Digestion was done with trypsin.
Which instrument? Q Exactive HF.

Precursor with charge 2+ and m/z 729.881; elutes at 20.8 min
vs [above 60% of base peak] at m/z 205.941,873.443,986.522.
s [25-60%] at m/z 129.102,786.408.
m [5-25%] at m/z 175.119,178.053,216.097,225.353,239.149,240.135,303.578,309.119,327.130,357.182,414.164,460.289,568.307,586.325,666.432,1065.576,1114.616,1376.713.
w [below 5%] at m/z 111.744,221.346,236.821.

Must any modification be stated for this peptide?
No, nothing to report.

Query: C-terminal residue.
R = arginine.

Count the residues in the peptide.
Residue count: 13.

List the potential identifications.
{"ESQKLSPNDITAR": "99%"}

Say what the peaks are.
175.119 (y1); 216.097 (internal SQ); 327.130 (b3-H2O); 414.164 (internal SPND); 460.289 (y4); 568.307 (b5-H2O); 586.325 (b5); 786.408 (y7); 873.443 (y8); 986.522 (y9); 1114.616 (y10)

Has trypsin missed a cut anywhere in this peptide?
The count is 1, after K4.

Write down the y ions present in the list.
y1, y4, y7, y8, y9 and y10.